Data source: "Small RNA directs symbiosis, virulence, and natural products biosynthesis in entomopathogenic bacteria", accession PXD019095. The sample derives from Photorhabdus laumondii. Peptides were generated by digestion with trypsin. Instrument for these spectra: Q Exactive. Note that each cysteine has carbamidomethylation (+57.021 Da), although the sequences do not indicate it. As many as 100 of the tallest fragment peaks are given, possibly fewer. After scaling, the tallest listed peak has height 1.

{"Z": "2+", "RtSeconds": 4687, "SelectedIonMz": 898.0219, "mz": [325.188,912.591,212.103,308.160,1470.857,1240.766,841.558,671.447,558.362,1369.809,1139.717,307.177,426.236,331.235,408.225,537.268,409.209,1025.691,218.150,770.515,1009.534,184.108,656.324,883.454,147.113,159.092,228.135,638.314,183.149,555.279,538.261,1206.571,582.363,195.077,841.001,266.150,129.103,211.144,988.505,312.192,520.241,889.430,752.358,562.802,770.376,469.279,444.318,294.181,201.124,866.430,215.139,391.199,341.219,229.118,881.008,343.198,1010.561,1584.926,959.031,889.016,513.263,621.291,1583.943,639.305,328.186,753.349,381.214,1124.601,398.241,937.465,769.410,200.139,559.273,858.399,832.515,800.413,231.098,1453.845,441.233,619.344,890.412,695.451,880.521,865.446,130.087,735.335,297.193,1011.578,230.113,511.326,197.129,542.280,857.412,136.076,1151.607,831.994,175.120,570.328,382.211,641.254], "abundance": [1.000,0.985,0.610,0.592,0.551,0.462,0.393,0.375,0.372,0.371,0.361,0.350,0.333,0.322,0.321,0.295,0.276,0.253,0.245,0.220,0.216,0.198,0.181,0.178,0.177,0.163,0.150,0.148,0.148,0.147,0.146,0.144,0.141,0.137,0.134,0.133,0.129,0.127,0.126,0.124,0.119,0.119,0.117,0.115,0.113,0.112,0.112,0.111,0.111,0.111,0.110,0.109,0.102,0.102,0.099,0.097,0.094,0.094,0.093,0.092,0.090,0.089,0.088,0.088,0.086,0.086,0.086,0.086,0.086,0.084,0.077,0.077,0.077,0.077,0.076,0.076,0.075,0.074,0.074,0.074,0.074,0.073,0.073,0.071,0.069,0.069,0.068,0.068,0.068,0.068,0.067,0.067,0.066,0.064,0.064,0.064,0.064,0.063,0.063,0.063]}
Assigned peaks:
147.113 → y1+
218.150 → y2+
331.235 → y3+
444.318 → y4+
558.362 → y5+
671.447 → y6+
770.515 → y7+
841.558 → y8+
912.591 → y9+
1139.717 → y11+
1240.766 → y12+
1369.809 → y13+
1470.857 → y14+
1583.943 → y15+
841.001 → y16++
212.103 → b2+
325.188 → b3+
426.236 → b4+
555.279 → b5+
656.324 → b6+
770.376 → b7+
883.454 → b8+
1124.601 → b11+
129.103 → y1-H2O+
130.087 → y1-NH3+
200.139 → y2-H2O+
201.124 → y2-NH3+
831.994 → y16-H2O++
195.077 → b2-NH3+
307.177 → b3-H2O+
308.160 → b3-NH3+
408.225 → b4-H2O+
409.209 → b4-NH3+
537.268 → b5-H2O+
638.314 → b6-H2O+
639.305 → b6-NH3+
752.358 → b7-H2O+
753.349 → b7-NH3+
865.446 → b8-H2O+
866.430 → b8-NH3+
937.465 → b9-NH3+
184.108 → a2+
297.193 → a3+
398.241 → a4+
889.016 → prec-H2O++
183.149 → int(PL-CO)
197.129 → int(LT-H2O)
211.144 → int(PL)
215.139 → int(LT)
228.135 → int(NI)
231.098 → int(TE)
294.181 → int(PLT-H2O)
312.192 → int(PLT)
341.219 → int(INI)
441.233 → int(PLTE)
542.280 → int(PLTET)
538.261 → b5-H2O+ M+1
1584.926 → y15+ M+1
Candidate peptides:
1. NPLTETNIAAVINILAK (very strong, 99%)
Modified residues: none; Calculated mass: 1794.0251 Da; Error: +2.3 ppm; Explained intensity: 76%; Bonds covered: 16 of 16; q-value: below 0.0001; Source protein: SMEK domain-containing protein (GPY51_04850, A0A6L9JKB8)